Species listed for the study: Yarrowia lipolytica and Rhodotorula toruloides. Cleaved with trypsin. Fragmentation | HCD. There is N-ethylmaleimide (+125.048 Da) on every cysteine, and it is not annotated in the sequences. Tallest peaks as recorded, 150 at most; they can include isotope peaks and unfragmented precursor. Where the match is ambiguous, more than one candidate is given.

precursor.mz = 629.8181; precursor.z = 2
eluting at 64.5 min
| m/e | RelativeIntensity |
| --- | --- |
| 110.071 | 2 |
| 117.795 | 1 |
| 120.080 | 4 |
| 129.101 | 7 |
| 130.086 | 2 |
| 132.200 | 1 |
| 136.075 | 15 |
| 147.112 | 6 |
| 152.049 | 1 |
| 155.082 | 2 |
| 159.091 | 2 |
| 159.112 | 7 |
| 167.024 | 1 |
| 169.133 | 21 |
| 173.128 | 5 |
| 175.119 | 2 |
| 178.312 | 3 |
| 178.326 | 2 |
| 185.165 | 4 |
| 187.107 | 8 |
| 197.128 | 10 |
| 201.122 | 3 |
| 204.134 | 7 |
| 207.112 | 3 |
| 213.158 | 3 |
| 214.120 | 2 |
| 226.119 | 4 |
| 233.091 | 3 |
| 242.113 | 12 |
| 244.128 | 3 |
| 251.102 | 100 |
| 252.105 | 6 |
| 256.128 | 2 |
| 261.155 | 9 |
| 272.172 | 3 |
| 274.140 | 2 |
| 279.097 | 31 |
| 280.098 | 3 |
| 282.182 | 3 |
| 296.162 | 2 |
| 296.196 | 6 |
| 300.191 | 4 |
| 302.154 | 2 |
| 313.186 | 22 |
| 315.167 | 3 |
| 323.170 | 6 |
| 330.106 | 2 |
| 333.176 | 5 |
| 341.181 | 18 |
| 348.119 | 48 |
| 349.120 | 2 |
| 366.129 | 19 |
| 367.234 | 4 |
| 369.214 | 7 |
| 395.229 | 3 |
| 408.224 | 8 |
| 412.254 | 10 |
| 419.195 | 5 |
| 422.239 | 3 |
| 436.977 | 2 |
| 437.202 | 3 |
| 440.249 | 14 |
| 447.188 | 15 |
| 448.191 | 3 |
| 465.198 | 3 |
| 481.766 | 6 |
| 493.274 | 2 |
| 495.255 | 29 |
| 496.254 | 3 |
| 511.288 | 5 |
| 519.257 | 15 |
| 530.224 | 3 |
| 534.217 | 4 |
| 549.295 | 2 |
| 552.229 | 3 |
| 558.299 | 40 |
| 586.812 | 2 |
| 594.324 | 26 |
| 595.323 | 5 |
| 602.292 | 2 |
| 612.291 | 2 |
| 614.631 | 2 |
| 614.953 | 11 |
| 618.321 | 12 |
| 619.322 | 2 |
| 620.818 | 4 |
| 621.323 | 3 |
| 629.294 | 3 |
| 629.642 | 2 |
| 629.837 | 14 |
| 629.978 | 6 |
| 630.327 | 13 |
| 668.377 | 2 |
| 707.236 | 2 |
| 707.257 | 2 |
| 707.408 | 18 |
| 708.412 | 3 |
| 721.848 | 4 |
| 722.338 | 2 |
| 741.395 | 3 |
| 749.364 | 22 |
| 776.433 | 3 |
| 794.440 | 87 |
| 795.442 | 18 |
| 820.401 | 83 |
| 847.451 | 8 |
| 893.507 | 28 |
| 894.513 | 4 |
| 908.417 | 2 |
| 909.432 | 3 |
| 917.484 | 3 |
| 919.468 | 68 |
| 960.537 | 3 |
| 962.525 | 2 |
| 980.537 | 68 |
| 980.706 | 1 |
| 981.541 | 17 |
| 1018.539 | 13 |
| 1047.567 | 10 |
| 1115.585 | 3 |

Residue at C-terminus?
Residue: lysine (K).

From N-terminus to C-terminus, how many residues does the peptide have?
The peptide has 11 residues.

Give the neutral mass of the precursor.
1257.622 Da, from (m/z − 1.00728) × 2.

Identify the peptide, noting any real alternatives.
DYSVSIVSFNK
Certainty: near certain
Also possible: n/a

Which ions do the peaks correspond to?
120.080: imm F | 129.101: y1-H2O | 130.086: y1-NH3 | 136.075: imm Y | 147.112: y1 | 159.112: int SV-CO | 173.128: int SI-CO | 185.165: int IV-CO | 187.107: int SV | 201.122: int SI | 213.158: int IV | 244.128: y2-NH3 | 251.102: a2 | 252.105: a2+i | 256.128: int SVS-H2O | 261.155: y2 | 274.140: int SVS | 279.097: b2 | 280.098: b2+i | 282.182: int VSI-H2O | 300.191: int VSI | 348.119: b3-H2O | 349.120: b3-H2O+i | 366.129: b3 | 408.224: y3 | 437.202: a4 | 447.188: b4-H2O | 448.191: b4-H2O+i | 465.198: b4 | 481.766: y9-H2O^2 | 495.255: y4 | 496.254: y4+i | 534.217: b5-H2O | 552.229: b5 | 594.324: y5 | 595.323: y5+i | 620.818: precursor-H2O^2 | 621.323: precursor-H2O^2+i | 707.408: y6 | 708.412: y6+i | 776.433: y7-H2O | 794.440: y7 | 795.442: y7+i | 893.507: y8 | 894.513: y8+i | 962.525: y9-H2O | 980.537: y9 | 981.541: y9+i